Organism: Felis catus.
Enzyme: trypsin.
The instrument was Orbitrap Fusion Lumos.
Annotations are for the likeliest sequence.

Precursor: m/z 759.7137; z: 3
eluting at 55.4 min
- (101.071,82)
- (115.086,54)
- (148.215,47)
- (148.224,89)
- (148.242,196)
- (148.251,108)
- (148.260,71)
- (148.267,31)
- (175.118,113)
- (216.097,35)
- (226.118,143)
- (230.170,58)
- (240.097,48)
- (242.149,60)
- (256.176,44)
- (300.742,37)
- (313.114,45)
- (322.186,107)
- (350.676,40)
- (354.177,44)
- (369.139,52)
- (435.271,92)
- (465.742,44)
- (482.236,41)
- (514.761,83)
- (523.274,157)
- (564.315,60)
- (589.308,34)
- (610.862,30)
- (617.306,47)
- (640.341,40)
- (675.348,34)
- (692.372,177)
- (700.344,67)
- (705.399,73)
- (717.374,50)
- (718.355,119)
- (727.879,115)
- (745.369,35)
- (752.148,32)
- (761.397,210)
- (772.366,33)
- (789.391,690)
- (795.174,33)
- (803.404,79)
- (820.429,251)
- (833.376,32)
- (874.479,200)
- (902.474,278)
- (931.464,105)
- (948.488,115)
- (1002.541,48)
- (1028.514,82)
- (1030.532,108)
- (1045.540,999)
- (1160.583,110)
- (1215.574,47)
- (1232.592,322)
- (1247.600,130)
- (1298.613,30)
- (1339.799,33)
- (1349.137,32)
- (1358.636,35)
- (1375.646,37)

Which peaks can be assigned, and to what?
101.07 = immonium Q | 175.12 = y1 | 216.10 = int(QS) | 226.12 = int(PQ) | 242.15 = int(LQ) | 256.18 = b2 | 322.19 = y2 | 350.68 = b6-H2O^2 | 354.18 = int(PQQ) | 435.27 = y3 | 465.74 = y7-H2O^2 | 482.24 = int(PQQQ) | 514.76 = y8-NH3^2 | 523.27 = y8^2 | 564.32 = y4 | 589.31 = a5 | 617.31 = b5 | 675.35 = y5-NH3 | 692.37 = y5 | 700.34 = b6-H2O | 718.36 = b6 | 761.40 = a7 | 772.37 = b7-NH3 | 789.39 = b7 | 803.40 = y6-NH3 | 820.43 = y6 | 874.48 = a8 | 902.47 = b8 | 931.46 = y7-NH3 | 948.49 = y7 | 1002.54 = a9 | 1028.51 = y8-NH3 | 1030.53 = b9 | 1045.54 = y8 | 1215.57 = b11-NH3 | 1232.59 = b11 | 1247.60 = y10 | 1358.64 = y11-NH3 | 1375.65 = y11

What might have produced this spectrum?
- VRETMTALQSDPQQQELFR | very high

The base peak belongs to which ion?
m/z 1045.540 = y8; the last 8 residues (PQQQELFR), charge 1+.

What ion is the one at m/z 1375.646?
The ion y11 accounts for m/z 1375.646: the last 11 residues (QSDPQQQELFR), charge 1+.